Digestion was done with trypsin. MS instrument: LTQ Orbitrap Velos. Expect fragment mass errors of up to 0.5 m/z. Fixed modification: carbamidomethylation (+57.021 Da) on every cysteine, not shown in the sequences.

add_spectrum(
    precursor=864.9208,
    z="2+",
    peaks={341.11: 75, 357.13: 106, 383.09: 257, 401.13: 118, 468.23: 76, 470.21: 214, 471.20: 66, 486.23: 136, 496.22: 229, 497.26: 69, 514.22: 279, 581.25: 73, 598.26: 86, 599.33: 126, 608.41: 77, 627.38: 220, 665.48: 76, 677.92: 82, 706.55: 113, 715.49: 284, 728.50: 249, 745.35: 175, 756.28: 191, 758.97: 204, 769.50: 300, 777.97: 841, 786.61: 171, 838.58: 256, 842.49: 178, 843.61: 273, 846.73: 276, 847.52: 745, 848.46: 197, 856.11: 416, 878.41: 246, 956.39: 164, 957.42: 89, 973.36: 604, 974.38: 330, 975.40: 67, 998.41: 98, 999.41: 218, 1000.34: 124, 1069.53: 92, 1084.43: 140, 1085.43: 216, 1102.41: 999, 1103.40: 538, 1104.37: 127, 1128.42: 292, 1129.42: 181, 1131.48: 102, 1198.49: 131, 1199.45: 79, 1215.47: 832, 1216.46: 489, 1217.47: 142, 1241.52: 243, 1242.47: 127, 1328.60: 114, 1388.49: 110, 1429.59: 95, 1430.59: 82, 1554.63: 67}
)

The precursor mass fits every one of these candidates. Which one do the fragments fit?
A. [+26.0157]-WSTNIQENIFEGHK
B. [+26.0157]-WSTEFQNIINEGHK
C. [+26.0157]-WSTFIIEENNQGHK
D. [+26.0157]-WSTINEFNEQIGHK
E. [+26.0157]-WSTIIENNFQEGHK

E fits best. b and y ions matched in the spectrum: 11 for A, 9 for B, 7 for C, 10 for D and 18 for E.

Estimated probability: 0.90
Fragment assignments: 1102.41 is y9; 1215.47 is y10; 973.36 is y8; 1103.40 is y9 isotope; 1216.46 is y10 isotope; 856.11 is parent-H2O 2+; 974.38 is y8 isotope; 715.49 is y12 2+; 514.22 is b4; 383.09 is b3-H2O; 1241.52 is b10-H2O; 496.22 is b4-H2O; 627.38 is b5; 1085.43 is y9-NH3; 470.21 is y4; 758.97 is y13 2+; 756.28 is b6; 745.35 is y6; 956.39 is y8-NH3 or a8; 1084.43 is y9-H2O; 486.23 is a4; 1198.49 is y10-NH3; 1242.47 is b10-H2O isotope; 599.33 is a5; 401.13 is b3; 1328.60 is y11; 1388.49 is b11; 1131.48 is b9; 1429.59 is y12; 598.26 is y5; 1430.59 is y12 isotope; 1199.45 is y10-NH3 isotope; 608.41 is y10 2+; 341.11 is y3; 581.25 is y5-NH3; 497.26 is b4-H2O isotope; 1554.63 is a13; 471.20 is y4 isotope